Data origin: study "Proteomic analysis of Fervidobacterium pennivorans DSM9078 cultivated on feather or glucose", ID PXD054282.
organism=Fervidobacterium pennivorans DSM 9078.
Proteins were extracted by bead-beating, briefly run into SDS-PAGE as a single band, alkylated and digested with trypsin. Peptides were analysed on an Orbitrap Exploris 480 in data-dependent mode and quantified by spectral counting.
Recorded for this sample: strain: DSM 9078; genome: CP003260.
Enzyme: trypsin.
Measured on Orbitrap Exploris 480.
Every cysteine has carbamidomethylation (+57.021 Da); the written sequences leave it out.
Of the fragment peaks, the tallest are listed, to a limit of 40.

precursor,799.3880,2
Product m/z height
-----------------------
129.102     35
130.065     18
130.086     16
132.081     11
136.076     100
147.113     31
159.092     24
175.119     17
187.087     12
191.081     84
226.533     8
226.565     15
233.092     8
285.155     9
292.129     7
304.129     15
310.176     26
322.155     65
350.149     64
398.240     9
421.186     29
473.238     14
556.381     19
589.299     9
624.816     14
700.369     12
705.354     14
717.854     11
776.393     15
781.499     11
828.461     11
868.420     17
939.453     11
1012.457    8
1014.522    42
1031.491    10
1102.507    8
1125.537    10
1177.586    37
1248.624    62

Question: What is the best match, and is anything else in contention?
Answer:
- YWAYGEKNIYYK (prob. 99%)

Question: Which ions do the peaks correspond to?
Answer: 136.08 -> immonium Y | 322.16 -> a2 | 350.15 -> b2 | 1248.62 -> y10 | 1014.52 -> y8 | 1177.59 -> y9 | 129.10 -> y1-H2O | 147.11 -> y1 | 421.19 -> b3 | 310.18 -> y2 | 159.09 -> immonium W | 130.09 -> y1-NH3 | 624.82 -> y10++ | 473.24 -> y3 | 700.37 -> y5 | 717.85 -> y11++ | 828.46 -> y6 | 1125.54 -> b9 | 589.30 -> y9++ | 1012.46 -> b8 | 292.13 -> int. AYG

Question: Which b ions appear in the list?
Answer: b2, b3, b8 and b9.

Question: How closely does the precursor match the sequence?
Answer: +0.1 ppm, based on a calculated m/z of 799.3879.

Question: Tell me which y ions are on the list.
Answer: y1, y2, y3, y5, y6, y8, y9, y10 and y11.

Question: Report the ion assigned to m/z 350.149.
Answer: m/z 350.149 corresponds to b2, i.e. the first 2 residues (YW), charge 1+.